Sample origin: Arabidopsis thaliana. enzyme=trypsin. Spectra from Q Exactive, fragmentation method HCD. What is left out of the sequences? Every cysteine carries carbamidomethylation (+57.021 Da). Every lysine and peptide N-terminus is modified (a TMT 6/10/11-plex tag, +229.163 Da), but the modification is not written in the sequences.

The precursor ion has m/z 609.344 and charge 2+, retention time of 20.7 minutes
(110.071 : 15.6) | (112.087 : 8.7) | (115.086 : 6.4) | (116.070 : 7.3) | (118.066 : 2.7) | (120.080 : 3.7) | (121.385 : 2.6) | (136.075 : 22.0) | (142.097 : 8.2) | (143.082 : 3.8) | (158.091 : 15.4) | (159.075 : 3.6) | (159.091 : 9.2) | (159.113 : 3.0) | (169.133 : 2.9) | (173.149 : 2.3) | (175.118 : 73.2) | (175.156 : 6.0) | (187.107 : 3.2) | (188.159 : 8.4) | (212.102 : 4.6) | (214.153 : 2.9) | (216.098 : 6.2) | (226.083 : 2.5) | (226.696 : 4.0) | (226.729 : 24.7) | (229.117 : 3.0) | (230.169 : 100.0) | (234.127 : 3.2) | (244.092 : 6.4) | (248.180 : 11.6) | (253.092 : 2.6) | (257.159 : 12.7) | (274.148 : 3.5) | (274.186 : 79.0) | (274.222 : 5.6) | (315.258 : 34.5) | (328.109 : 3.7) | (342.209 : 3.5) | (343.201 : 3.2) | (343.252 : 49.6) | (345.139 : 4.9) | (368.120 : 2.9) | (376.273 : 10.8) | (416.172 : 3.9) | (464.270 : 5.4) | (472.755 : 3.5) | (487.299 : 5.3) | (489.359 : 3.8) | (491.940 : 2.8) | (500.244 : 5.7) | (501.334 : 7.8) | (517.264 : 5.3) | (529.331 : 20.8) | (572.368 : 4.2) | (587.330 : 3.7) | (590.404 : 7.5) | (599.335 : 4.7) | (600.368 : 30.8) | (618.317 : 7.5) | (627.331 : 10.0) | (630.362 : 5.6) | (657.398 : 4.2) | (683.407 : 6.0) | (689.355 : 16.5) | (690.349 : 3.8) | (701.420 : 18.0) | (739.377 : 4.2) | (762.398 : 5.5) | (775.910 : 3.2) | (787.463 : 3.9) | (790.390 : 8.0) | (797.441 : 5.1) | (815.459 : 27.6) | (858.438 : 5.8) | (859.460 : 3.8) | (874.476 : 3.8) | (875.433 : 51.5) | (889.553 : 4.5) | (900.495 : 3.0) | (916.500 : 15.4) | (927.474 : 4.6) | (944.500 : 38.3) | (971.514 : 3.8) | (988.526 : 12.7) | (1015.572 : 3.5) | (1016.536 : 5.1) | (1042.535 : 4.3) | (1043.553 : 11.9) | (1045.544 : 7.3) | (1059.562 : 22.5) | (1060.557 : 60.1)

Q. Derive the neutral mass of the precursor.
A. A neutral mass of 1216.673 Da follows from (m/z − 1.00728) × 2.

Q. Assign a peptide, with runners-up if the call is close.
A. LWATNEVR, very strong, 99%

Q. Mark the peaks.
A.
112.09 → imm(R-NH3)
158.09 → y_1-NH3
159.09 → imm(W)
175.12 → y_1
216.10 → int TN
226.08 → int NE-H2O
229.12 → int EV
230.17 → whole tag
244.09 → int NE
257.16 → y_2-NH3
274.19 → y_2
315.26 → a_1
343.25 → b_1
345.14 → int TNE
416.17 → int ATNE
500.24 → y_4-NH3
501.33 → a_2
529.33 → b_2
572.37 → a_3
600.37 → b_3
618.32 → y_5
683.41 → b_4-H2O
689.36 → y_6
690.35 → y_6 isotope
701.42 → b_4
787.46 → a_5
797.44 → b_5-H2O
815.46 → b_5
875.43 → y_7
916.50 → a_6
927.47 → b_6-NH3
944.50 → b_6

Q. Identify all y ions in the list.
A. y1, y2, y5, y6 and y7.

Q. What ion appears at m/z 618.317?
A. m/z 618.317, ion y_5, the last 5 residues (TNEVR), charge 1+.

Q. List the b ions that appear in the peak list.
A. b1, b2, b3, b4, b5 and b6.

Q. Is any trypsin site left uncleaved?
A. There are none.